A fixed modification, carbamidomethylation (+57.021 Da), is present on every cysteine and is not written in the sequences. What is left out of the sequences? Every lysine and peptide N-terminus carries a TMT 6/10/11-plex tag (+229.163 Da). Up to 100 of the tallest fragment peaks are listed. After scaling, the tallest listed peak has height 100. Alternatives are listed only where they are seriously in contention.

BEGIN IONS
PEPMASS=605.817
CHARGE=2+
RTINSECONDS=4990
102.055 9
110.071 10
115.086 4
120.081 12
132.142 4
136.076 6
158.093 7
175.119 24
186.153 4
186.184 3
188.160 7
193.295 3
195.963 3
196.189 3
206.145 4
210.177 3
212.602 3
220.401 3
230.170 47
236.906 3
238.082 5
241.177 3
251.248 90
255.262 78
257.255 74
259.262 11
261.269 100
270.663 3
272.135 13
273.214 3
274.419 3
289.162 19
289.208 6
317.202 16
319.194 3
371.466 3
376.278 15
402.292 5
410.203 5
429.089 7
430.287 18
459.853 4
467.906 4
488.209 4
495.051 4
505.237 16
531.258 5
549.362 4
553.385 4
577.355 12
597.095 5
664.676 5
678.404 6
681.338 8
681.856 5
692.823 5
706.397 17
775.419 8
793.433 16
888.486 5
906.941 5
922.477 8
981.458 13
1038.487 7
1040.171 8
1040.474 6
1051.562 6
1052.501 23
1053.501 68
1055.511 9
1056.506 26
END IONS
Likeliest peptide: SLFESENR
Assignment confidence: almost certain
Monoisotopic mass: 1209.6193 Da
Intensity explained: 28%
Bonds covered: 7 of 7
Neutral mass: 1209.619 Da
Labelled peaks: 230.170 is tag ion, 175.119 is y1, 289.162 is y2, 430.287 is b2, 706.397 is b4, 793.433 is b5, 505.237 is y4, 317.202 is b1, 272.135 is y2-NH3, 577.355 is b3, 120.081 is imm F, 102.055 is imm E, 775.419 is b5-H2O, 922.477 is b6, 158.093 is y1-NH3, 678.404 is a4, 289.208 is a1, 402.292 is a2, 488.209 is y4-NH3, 549.362 is a3

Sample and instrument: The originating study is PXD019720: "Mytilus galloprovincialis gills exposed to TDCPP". Biological source: Mytilus galloprovincialis. Recorded for this sample: run type: fraction series; material: gills; mixed conditions: control, solvent control (acetone) and TDCPP 10 µg/L at 7 and 28 days; extract: high pH reversed-phase peptide fraction; fraction: fraction 3. Proteins were cut into peptides with trypsin. The peptides were measured on LTQ Orbitrap Elite.